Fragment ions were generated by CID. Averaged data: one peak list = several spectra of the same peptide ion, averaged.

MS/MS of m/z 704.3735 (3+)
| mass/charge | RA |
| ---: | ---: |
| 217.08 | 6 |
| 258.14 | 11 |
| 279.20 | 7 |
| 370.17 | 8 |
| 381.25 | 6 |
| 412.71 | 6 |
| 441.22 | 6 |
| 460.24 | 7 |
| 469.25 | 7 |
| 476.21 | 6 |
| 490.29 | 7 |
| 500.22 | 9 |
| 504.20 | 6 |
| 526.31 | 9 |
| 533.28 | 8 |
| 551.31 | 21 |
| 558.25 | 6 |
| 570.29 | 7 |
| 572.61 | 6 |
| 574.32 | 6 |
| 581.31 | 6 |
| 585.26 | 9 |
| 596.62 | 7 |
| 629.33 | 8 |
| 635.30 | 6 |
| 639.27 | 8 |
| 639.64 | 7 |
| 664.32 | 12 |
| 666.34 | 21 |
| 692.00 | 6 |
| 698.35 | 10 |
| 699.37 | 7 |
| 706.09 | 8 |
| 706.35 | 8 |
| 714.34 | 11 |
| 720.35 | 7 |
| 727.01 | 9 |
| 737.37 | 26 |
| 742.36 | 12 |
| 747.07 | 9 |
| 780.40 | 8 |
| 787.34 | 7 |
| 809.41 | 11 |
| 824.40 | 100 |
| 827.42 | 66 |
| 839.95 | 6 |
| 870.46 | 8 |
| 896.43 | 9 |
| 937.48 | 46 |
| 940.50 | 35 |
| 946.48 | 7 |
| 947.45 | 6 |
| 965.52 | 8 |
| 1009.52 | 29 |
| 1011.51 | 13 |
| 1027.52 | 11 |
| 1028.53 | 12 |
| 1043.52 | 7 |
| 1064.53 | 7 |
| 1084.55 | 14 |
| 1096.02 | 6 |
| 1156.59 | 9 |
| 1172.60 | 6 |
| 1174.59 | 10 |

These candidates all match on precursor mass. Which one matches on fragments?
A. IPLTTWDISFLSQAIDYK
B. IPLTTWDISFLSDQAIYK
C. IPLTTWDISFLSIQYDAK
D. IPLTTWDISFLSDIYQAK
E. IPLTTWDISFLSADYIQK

Answer: E (IPLTTWDISFLSADYIQK).

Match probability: 99%
Annotated peaks: y7 (824.40); b7 (827.42); y8 (937.48); b8 (940.50); b9-H2O (1009.52); y6 (737.37); y4 (551.31); y5 (666.34); y9 (1084.55); b9 isotope (1028.53); b9 (1027.52); int PLTTWD (714.34); y2-NH3 (258.14); b7-H2O (809.41); parent-H2O 3+ (698.35); b10 (1174.59); b5 (526.31); b10-H2O (1156.59); y8-H2O 2+ (460.24); y6-NH3 (720.35); y8 2+ (469.25); y15 3+ (596.62); y7 2+ (412.71); int TTWD (504.20)